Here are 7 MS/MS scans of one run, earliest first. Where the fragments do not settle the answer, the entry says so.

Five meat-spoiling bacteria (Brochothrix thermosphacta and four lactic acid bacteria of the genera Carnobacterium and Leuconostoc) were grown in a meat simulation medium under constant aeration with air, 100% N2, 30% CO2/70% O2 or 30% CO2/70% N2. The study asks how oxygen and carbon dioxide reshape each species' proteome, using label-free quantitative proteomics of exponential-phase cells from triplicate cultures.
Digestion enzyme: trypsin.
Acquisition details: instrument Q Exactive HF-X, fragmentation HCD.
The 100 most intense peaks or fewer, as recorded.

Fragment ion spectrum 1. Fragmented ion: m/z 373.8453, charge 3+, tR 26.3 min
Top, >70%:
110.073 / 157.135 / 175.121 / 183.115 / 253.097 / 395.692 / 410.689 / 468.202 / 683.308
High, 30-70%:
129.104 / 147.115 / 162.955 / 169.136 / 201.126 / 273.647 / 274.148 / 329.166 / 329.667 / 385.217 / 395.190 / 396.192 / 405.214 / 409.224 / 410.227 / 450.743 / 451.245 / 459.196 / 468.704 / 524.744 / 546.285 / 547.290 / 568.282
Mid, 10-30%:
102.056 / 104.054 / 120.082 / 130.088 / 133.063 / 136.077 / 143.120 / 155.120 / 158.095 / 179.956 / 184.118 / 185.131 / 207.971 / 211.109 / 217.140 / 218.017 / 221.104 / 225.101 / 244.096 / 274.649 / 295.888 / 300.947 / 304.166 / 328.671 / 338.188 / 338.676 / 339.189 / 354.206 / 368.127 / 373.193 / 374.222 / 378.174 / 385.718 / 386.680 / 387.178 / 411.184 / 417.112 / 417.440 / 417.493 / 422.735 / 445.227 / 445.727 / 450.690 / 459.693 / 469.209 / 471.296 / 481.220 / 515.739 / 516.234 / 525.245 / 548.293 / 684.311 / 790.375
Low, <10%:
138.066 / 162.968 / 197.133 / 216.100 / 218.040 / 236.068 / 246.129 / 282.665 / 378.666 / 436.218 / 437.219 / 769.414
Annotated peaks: 102.056 Imm-E; 110.073 Imm-H; 136.077 Imm-Y; 157.135 a2; 158.095 y1-NH3; 175.121 y1; 185.131 b2; 304.166 y2; 368.127 internal N(deam)HD; 405.214 y3; 409.224 a4; 410.689 y6++; 437.219 b4; 459.196 y7-H2O++; 459.693 y7-H2O++ isotope; 468.202 y7++; 468.704 y7++ isotope; 469.209 y7++ 2nd isotope; 515.739 y8-H2O++; 516.234 y8-NH3++; 524.744 y8++; 525.245 y8++ isotope; 568.282 y4; 683.308 y5; 684.311 y5 isotope
Proposed peptide: ALN(deam)HDYTER
Estimated probability: 98%

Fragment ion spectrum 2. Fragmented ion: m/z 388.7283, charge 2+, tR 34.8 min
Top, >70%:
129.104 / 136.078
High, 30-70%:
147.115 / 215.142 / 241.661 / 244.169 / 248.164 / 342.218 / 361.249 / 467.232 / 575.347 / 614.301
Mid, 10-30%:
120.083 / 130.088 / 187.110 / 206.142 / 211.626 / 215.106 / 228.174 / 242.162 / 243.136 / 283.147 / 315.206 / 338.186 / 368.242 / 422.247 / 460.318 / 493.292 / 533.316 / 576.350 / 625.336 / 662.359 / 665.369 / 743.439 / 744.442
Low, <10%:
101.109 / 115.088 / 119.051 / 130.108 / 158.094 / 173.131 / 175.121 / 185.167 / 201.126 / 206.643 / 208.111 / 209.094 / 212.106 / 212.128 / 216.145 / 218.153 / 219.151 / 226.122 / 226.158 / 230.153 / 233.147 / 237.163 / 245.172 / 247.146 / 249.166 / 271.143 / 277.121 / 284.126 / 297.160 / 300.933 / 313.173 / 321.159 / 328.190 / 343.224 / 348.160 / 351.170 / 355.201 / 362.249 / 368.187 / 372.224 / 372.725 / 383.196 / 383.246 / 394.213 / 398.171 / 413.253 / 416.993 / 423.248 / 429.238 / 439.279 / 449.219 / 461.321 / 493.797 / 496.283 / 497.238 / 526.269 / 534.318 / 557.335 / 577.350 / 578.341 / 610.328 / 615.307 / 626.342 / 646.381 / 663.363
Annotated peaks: 101.109 Imm-K; 120.083 Imm-F; 129.104 y1-H2O; 130.088 y1-NH3; 130.108 y1-H2O isotope; 147.115 y1; 215.142 a2; 216.145 a2 isotope; 226.158 y2-H2O; 243.136 b2; 244.169 y2; 245.172 y2 isotope; 315.206 y3; 533.316 y5; 534.318 y5 isotope; 662.359 y6; 663.363 y6 isotope
Proposed peptide: IEAFAPK via the M+1 peak
Estimated probability: 99%

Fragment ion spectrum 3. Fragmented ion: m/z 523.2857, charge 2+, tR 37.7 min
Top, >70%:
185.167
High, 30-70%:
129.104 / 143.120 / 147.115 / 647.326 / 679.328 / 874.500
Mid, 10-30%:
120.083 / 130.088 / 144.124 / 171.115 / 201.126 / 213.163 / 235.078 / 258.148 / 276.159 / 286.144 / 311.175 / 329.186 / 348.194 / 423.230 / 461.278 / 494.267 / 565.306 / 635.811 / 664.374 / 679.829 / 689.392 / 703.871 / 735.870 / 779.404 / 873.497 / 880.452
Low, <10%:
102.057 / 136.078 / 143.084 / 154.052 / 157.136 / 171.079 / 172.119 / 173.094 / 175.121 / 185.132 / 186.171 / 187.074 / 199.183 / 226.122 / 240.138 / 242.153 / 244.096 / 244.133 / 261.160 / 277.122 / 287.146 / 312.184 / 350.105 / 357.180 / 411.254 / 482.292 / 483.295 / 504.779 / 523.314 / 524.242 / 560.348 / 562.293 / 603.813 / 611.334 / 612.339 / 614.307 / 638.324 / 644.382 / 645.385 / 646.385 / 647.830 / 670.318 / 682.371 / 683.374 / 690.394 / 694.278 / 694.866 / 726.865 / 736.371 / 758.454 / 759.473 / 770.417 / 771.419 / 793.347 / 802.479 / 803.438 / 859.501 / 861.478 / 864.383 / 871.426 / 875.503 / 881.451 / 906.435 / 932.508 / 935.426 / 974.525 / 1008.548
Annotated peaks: 102.057 Imm-E; 129.104 y1-H2O; 130.088 y1-NH3; 147.115 y1; 187.074 b2; 244.096 b3; 244.133 y2-NH3; 261.160 y2; 329.186 a4; 348.194 y3; 357.180 b4; 461.278 y4; 560.348 y5; 689.392 y6; 690.394 y6 isotope; 802.479 y7; 859.501 y8; 974.525 y9
Proposed peptide: AN(deam)GIEVISNK
Estimated probability: 90%

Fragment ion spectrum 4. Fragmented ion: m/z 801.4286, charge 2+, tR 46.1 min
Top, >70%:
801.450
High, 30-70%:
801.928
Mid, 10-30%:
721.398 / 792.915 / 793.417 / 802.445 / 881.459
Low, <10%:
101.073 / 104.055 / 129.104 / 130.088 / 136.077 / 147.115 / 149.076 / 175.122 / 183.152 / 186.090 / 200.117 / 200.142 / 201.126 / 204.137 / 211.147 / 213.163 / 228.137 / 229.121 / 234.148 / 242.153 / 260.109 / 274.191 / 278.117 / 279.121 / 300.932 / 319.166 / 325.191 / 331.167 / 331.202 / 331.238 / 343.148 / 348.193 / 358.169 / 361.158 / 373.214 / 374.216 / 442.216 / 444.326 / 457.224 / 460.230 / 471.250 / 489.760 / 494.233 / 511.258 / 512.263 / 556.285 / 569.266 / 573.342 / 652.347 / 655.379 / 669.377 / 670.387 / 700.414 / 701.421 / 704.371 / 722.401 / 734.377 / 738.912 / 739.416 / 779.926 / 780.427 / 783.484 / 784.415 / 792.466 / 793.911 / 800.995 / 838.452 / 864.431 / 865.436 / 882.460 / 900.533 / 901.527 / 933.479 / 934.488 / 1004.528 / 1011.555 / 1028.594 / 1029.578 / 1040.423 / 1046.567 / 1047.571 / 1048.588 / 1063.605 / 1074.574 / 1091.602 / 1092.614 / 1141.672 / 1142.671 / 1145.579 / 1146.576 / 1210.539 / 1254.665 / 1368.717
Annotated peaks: 101.073 Imm-Q; 129.104 y1-H2O; 130.088 y1-NH3; 136.077 Imm-Y; 147.115 y1; 183.152 internal LP-CO; 200.117 b1; 201.126 internal EV-CO; 211.147 internal LP; 213.163 internal VL; 229.121 internal EV; 234.148 y2; 278.117 internal YN; 279.121 internal YN isotope; 331.167 y3-NH3; 348.193 y3; 457.224 b3; 489.760 b8++; 494.233 y4-NH3; 511.258 y4; 512.263 y4 isotope; 652.347 b5-NH3; 669.377 b5; 704.371 y6-NH3; 721.398 y6; 722.401 y6 isotope; 792.915 precursor-NH3++; 793.417 precursor-NH3++ isotope; 864.431 b7-NH3; 865.436 b7-NH3 isotope; 881.459 b7; 882.460 b7 isotope; 933.479 y8; 934.488 y8 isotope; 1046.567 y9; 1047.571 y9 isotope; 1063.605 a9; 1074.574 b9-NH3; 1091.602 b9; 1092.614 b9 isotope; 1254.665 b10; 1368.717 b11
Proposed peptide: (carb)-RQEVLPDPIYNSK
Estimated probability: 85%

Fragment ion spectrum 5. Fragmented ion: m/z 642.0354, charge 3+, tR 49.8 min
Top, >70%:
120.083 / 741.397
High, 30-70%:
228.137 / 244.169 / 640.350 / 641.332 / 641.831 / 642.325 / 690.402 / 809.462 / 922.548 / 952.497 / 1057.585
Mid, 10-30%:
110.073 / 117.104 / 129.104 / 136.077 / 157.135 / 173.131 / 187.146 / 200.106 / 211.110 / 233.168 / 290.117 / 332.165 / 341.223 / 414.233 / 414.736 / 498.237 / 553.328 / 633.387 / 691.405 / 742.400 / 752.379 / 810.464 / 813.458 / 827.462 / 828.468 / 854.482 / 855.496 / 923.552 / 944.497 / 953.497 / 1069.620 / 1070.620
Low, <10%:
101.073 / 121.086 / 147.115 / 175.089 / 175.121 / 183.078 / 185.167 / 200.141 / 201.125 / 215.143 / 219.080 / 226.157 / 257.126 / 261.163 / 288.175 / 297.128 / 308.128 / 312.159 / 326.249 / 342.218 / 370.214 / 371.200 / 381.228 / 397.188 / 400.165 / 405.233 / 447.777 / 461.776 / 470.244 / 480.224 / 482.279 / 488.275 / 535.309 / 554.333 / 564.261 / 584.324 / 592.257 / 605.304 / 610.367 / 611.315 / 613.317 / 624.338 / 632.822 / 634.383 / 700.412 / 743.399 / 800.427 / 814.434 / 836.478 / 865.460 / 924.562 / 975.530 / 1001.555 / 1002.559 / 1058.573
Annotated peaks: 101.073 Imm-Q; 110.073 Imm-H; 120.083 Imm-F; 121.086 Imm-F isotope; 129.104 y1-H2O; 147.115 y1; 183.078 b2-NH3; 200.106 b2; 226.157 y2-H2O; 244.169 y2; 257.126 b3; 312.159 internal PVD; 342.218 a4; 370.214 b4; 371.200 y7++; 381.228 y3; 397.188 internal SATH; 405.233 b8++; 461.776 b9++; 482.279 y4; 535.309 b10++; 640.350 y6; 741.397 y7; 742.400 y7 isotope; 743.399 y7 2nd isotope; 809.462 b8; 810.464 b8 isotope; 836.478 y8-H2O; 854.482 y8; 922.548 b9; 923.552 b9 isotope; 924.562 b9 2nd isotope; 1001.555 y9; 1002.559 y9 isotope; 1069.620 b10; 1070.620 b10 isotope
Proposed peptide: AQGIKPVDIFLTSATHPK via the M+1 peak
Estimated probability: 99%

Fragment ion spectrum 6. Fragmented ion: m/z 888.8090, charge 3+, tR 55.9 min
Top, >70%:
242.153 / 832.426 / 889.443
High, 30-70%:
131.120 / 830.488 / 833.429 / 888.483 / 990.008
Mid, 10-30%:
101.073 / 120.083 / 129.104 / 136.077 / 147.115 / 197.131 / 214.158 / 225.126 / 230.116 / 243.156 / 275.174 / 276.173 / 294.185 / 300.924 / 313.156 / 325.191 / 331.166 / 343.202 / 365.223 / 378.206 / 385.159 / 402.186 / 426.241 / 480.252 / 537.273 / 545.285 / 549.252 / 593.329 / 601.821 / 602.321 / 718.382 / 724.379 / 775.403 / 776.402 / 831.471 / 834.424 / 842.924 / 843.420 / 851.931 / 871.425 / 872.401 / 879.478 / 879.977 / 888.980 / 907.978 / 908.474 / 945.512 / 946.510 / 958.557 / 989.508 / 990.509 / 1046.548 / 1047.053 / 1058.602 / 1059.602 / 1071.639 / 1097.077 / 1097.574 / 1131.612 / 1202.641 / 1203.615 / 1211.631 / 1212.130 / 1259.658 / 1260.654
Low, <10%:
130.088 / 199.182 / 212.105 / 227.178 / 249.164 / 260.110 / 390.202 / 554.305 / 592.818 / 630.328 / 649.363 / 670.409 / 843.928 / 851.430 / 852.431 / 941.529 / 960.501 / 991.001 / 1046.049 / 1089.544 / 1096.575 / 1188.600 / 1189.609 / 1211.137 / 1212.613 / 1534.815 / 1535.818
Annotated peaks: 101.073 Imm-Q; 120.083 Imm-F; 129.104 y1-H2O; 130.088 y1-NH3; 136.077 Imm-Y; 147.115 y1; 214.158 a2; 225.126 b2-NH3; 242.153 b2; 243.156 b2 isotope; 276.173 y2-H2O; 294.185 y2; 313.156 internal TQT-H2O; 325.191 b3-H2O; 331.166 internal TQT; 343.202 b3; 365.223 y3; 378.206 internal TIY; 480.252 y4; 554.305 b5-H2O; 593.329 y5; 630.328 y11++; 724.379 y6; 842.924 y15-NH3++; 843.420 y15-NH3++ isotope; 843.928 y15-NH3++ 2nd isotope; 851.430 y15++; 851.931 y15++ isotope; 852.431 y15++ 2nd isotope; 907.978 y16++; 908.474 y16++ isotope; 960.501 y8; 989.508 y17++; 990.008 y17++ isotope; 990.509 y17++ 2nd isotope; 1046.049 y18++; 1046.548 y18++ isotope; 1047.053 y18++ 2nd isotope; 1096.575 y19++; 1097.077 y19++ isotope; 1097.574 y19++ 2nd isotope; 1188.600 y10; 1189.609 y10 isotope; 1211.137 y21++; 1211.631 y21++ isotope; 1212.130 y21++ 2nd isotope
Proposed peptide: LQTQTIYIQNSLANNHVMLDAFK via the M+2 peak
Estimated probability: 99%

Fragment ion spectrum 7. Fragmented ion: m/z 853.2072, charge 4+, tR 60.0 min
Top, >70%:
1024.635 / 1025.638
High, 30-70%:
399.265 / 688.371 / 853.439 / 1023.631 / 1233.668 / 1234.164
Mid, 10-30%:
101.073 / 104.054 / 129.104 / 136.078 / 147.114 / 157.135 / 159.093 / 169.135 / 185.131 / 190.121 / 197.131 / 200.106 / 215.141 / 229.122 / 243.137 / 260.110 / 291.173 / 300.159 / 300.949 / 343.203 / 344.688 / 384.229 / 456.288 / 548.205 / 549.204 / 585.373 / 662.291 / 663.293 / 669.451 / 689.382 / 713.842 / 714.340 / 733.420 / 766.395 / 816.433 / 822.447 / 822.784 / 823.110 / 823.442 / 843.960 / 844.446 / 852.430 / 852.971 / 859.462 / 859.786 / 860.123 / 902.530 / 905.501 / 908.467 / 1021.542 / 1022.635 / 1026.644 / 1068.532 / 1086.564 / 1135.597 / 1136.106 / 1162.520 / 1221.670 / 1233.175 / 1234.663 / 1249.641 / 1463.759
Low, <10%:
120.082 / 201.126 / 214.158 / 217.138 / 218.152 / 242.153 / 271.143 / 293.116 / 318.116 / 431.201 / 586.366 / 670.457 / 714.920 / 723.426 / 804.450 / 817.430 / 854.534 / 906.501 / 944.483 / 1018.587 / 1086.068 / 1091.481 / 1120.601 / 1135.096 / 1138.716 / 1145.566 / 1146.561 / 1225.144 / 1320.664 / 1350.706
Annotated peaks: 101.073 Imm-Q; 104.054 Imm-M; 129.104 y1-H2O; 147.114 y1; 157.135 a2; 159.093 Imm-W; 185.131 b2; 384.229 b4; 585.373 y5; 1086.068 y18++; 1086.564 y18++ isotope; 1120.601 b11-H2O; 1233.668 y21++; 1234.164 y21++ isotope; 1234.663 y21++ 2nd isotope
Proposed peptide: LAAQLDAMQPVVNIEN(deam)HVDLQQAWHPLLDK via the M+2 peak
Estimated probability: 35%
Other candidates: LAAQLDAMQPVVN(deam)IENHVDLQQAWHPLLDK via the M+2 peak (30%); LAAQLDAMQPVVNIENHVDLQQAWHPLLDK via the M+3 peak (20%)
Deamidation and a 13C precursor both add about 1 Da.